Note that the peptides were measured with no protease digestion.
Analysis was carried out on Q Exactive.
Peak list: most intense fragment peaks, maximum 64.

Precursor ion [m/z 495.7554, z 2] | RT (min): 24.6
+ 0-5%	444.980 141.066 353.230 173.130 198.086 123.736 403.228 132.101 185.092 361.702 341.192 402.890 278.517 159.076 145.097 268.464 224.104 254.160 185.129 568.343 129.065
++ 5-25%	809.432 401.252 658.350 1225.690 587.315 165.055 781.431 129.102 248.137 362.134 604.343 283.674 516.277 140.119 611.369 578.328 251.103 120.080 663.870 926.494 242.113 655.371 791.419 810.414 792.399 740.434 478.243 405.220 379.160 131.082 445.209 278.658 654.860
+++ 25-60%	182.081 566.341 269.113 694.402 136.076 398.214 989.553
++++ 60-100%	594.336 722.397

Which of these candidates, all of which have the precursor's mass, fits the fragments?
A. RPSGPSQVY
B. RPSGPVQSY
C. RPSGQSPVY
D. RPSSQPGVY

Answer B: RPSGPVQSY. Tally of matched b and y ions: 7 for A, 11 for B, 6 for C and 5 for D.

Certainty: 99%
Fragment ions:
mz,ion
136.076,immonium Y
182.081,y1
185.092,int PS
224.104,int PSG-H2O
242.113,int PSG
248.137,b5++
251.103,y2-H2O
254.160,b2
269.113,y2
341.192,b3
361.702,b7++
379.160,y3-H2O
398.214,b4
405.220,b8++
478.243,b5-NH3
566.341,a6
594.336,b6
694.402,a7
722.397,b7
781.431,a8
791.419,b8-H2O
792.399,b8-NH3
809.432,b8